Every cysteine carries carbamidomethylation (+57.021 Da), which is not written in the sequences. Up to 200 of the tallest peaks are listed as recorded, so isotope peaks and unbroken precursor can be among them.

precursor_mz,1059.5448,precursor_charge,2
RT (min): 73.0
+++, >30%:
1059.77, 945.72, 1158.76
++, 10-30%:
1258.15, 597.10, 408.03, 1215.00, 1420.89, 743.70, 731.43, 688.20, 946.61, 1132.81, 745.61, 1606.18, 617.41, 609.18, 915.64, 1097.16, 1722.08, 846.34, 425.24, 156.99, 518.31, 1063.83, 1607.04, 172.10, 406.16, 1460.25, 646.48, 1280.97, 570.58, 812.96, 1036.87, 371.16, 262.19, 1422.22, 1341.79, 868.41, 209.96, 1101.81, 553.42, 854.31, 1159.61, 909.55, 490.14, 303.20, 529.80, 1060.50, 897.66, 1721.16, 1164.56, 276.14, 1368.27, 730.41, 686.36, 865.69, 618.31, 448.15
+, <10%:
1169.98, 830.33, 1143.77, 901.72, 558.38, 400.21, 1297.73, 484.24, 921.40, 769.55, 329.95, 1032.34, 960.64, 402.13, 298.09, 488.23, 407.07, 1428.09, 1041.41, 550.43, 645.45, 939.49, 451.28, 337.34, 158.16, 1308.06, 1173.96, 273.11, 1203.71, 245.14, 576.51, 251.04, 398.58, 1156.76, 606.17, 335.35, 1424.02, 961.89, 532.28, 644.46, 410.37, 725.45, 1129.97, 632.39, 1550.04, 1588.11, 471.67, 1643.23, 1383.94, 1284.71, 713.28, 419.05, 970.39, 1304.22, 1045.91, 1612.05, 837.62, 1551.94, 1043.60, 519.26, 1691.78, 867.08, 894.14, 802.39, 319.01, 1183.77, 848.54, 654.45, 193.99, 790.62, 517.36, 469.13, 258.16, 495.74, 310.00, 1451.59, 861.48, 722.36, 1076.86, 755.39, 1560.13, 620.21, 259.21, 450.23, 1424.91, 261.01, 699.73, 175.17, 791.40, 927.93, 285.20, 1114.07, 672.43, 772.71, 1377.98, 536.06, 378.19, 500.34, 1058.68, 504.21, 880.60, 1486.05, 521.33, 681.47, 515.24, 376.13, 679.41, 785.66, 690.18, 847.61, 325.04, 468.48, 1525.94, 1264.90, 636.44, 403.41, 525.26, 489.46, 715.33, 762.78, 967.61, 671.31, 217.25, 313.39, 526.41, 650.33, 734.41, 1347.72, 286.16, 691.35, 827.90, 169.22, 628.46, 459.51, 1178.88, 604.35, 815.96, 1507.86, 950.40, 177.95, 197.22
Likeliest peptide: VGQIDGQYVVNPTTEQLTR (confidence 99%)
Molecular formula: C91H148N26O32
Monoisotopic mass: 2117.0753 Da
Mass error: -0.1 ppm
Explained intensity: 14%
Backbone bonds with an ion: 9 of 18
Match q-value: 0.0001
Order taken from the database: V1-I4, D5-G6, Y8-V9, V10-N11, Q16-T18
Assigned peaks: y1 = 175.17 | b4 = 398.58 | y4 = 517.36 | b6-NH3 = 553.42 | b6 = 570.58 | y5-H2O = 628.46 | y5 = 646.48 | b7-NH3 = 681.47 | y7 = 848.54 | y8 = 945.72 | y8 iso1 = 946.61 | b9 = 960.64 | b11-NH3 = 1156.76 | y10 = 1158.76 | y10 iso1 = 1159.61 | y12 = 1420.89 | y15 = 1721.16

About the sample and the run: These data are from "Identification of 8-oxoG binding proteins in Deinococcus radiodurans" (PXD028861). This sample is of Deinococcus radiodurans R1 = ATCC 13939 = DSM 20539 origin. The sample: strain: R1 (ATCC 13939); material: whole-cell lysate; genotype: wild type; treatment: 8-oxoG-modified RNA bait; medium: TGY; time: harvested at OD600 0.8; extract: RNA affinity pull-down eluate. Cleaved with trypsin. Fragmented by HCD. Fragment m/z values are accurate only to about 0.5.